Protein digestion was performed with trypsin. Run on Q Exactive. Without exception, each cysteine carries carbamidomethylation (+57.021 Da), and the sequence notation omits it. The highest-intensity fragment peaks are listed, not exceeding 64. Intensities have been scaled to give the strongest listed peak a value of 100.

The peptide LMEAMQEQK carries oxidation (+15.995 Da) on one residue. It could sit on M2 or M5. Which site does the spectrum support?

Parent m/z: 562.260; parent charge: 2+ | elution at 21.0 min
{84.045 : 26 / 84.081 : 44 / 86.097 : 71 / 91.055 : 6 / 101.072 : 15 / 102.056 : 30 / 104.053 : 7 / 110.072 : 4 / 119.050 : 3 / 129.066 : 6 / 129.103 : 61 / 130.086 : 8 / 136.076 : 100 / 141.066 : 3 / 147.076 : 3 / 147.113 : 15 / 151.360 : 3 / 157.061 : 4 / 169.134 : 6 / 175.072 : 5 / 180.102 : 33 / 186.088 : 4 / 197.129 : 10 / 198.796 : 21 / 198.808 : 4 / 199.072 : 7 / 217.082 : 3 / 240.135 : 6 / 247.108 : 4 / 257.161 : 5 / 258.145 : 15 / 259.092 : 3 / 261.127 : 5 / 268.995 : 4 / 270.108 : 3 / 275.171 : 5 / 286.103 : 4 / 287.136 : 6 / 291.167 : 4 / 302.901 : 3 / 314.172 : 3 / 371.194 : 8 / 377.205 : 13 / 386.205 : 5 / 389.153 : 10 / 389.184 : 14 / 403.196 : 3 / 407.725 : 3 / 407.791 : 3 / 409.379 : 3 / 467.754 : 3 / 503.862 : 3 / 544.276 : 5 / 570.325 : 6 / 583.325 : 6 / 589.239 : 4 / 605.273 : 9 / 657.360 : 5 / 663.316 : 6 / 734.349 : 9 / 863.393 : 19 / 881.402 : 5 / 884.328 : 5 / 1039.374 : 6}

Assigned site M2: LM[Oxidation]EAMQEQK. The ion evidence from y5 at 663.316, y6 at 734.349 and y7 at 863.393 matches a modified M2 and not a modification on M5.

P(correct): 99%
Ions assigned: y1 +K (147.113), y2 +Q (275.171), y5 +MQE (663.316), y6 +A (734.349), y7 +E (863.393), b2 +LM[Oxidation] (261.127), y1-H2O (129.103), y1-NH3 (130.086), y2-H2O (257.161), y2-NH3 (258.145), y3-H2O (386.205), b2-CH4SO (197.129), immonium E-H2O (84.045), immonium K-NH3 (84.081), immonium L/I (86.097), immonium Q (101.072), immonium E (102.056), immonium M (104.053)